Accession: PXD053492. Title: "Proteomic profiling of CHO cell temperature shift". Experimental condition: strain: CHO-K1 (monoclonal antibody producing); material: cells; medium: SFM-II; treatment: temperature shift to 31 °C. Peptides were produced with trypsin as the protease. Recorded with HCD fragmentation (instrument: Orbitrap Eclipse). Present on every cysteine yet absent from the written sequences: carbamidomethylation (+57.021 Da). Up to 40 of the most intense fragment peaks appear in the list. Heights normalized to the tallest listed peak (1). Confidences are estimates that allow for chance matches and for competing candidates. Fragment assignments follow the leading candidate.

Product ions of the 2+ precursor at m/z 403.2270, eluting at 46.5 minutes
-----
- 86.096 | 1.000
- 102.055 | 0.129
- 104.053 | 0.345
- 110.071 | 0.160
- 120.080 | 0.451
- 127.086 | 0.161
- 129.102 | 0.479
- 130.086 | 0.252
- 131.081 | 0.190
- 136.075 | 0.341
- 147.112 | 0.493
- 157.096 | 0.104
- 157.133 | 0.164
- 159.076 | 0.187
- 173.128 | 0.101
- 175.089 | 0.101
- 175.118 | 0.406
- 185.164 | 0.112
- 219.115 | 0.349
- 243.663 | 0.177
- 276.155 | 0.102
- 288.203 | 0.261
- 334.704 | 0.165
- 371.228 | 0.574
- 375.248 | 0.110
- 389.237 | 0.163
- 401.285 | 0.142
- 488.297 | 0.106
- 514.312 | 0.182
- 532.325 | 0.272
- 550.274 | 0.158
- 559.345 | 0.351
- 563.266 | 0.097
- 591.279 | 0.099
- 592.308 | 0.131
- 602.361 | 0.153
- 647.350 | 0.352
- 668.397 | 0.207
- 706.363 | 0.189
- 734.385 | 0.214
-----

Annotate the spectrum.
[(147.112, "y1+"), (276.155, "y2+"), (389.237, "y3+"), (559.345, "y5+"), (129.102, "y1-H2O+"), (130.086, "y1-NH3+"), (371.228, "y3-H2O+"), (219.115, "a2+"), (86.096, "immonium L/I"), (102.055, "immonium E"), (104.053, "immonium M")]

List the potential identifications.
M(+15.99)VAVLEK 99%

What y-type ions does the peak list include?
y1, y2, y3 and y5.

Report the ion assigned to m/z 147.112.
Ion: y1+. m/z: 147.112. Corresponds to the last residue (K), charge 1+.

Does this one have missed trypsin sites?
Zero missed sites.